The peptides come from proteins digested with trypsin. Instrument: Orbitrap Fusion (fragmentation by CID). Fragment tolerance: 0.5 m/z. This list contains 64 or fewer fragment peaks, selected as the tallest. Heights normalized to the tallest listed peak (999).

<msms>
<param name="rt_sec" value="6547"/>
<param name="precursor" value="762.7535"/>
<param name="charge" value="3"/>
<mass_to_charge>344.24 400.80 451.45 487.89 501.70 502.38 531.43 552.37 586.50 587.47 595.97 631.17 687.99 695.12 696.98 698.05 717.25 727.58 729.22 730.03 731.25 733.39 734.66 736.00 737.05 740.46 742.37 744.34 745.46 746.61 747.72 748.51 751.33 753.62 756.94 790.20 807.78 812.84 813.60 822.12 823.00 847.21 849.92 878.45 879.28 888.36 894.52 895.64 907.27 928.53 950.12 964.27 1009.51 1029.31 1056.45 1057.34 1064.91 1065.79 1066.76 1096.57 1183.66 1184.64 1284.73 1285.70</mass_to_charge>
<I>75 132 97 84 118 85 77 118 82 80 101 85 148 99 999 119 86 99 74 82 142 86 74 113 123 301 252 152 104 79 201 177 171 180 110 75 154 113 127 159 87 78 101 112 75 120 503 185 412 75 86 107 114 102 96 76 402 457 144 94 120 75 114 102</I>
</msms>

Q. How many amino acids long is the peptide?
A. Residue count: 16.

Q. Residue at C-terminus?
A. Arginine, written R.

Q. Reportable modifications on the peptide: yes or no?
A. Yes, report a TMT 6/10/11-plex tag on the N-terminus and a TMT 6/10/11-plex tag on K1.

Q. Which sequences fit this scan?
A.
* [TMT6plex]-K[TMT6plex]VNTTTSSDSYIGLWR (confidence 99%)

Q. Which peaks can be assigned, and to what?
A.
b9(2+): 696.98
y7: 894.52
b13(2+): 907.27
b10(2+): 740.46
y7 iso1: 895.64
b11(2+): 822.12
y13(2+): 744.34
b9-H2O(2+): 687.99
b3(2+): 400.80
y10: 1183.66
b6(2+): 552.37
y8: 1009.51
y11: 1284.73
b12(2+): 878.45
prec-H2O(3+): 756.94
y11 iso1: 1285.70
b7(2+): 595.97
b4(2+): 451.45
y9: 1096.57
y4: 531.43
y10 iso1: 1184.64